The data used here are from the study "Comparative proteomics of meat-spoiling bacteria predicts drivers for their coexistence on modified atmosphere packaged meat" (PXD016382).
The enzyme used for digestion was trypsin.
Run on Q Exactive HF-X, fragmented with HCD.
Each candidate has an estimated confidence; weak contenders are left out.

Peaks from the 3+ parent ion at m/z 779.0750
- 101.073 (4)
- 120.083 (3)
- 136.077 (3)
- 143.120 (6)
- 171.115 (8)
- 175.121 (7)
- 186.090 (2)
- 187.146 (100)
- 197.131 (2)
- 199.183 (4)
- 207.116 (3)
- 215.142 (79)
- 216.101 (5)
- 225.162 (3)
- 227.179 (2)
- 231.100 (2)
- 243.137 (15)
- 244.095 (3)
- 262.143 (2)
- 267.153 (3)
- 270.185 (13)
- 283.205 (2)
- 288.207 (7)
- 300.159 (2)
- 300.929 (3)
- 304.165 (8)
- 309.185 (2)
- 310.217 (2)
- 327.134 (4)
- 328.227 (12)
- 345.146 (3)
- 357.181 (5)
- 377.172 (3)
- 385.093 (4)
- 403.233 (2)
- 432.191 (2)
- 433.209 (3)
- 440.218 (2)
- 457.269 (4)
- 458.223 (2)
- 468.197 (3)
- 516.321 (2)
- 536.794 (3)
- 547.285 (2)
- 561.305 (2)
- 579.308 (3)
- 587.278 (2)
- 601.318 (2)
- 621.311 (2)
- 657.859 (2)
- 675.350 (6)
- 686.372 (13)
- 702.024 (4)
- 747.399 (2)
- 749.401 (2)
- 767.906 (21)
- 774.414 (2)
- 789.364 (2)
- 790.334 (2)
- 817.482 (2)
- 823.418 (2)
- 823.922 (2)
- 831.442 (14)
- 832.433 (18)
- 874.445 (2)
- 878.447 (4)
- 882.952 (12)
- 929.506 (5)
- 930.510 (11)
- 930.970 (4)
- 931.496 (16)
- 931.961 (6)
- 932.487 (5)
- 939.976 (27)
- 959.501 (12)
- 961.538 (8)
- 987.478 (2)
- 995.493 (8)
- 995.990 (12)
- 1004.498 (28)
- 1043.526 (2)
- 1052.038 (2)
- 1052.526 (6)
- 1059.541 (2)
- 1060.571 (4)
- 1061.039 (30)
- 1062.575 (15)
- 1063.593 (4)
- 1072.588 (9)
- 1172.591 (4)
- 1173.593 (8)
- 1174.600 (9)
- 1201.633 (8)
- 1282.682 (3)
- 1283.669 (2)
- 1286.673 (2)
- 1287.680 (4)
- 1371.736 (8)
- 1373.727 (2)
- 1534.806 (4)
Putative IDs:
* TLLENTEYGLEIQGVNKEER, probability 0.99
Modifications: none | Elemental formula: C100H163N27O37 | Calculated mass: 2334.1703 Da | Explained intensity: 72% | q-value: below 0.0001 | Measured neutral mass: 2334.203 Da | Residues whose order the peaks leave open: T1-L2
Peak assignments:
  101.073 immonium Q
  136.077 immonium Y
  175.121 y1
  186.090 QG internal
  187.146 a2
  197.131 b2-H2O
  199.183 LL-CO internal
  215.142 b2
  216.101 NT internal
  227.179 LL internal
  231.100 TE internal
  243.137 LE internal
  244.095 EN internal
  300.159 GLE internal
  304.165 y2
  310.217 b3-H2O
  327.134 ENT-H2O internal
  328.227 b3
  345.146 ENT internal
  357.181 LEN internal
  433.209 y3
  457.269 b4
  536.794 y9 2+
  561.305 y4
  601.318 y10 2+
  657.859 y11 2+
  675.350 y5
  686.372 y12 2+
  767.906 y13 2+
  774.414 y6
  823.418 y14-H2O 2+
  823.922 y14-NH3 2+
  831.442 y7
  832.433 y14 2+
  874.445 y15-NH3 2+
  882.952 y15 2+
  930.970 y16-H2O 2+
  939.976 y16 2+
  959.501 y8
  995.493 y17-H2O 2+
  995.990 y17-NH3 2+
  1004.498 y17 2+
  1052.038 y18-H2O 2+
  1052.526 y18-NH3 2+
  1061.039 y18 2+
  1072.588 y9
  1201.633 y10
  1371.736 y12
  1534.806 y13
Another precursor seems to contribute: GIVLNEPSVVAVDDK [z=2] - b2 171.115, y2 262.143, b3 270.185, y3 377.172, y9 929.506, y11 1172.591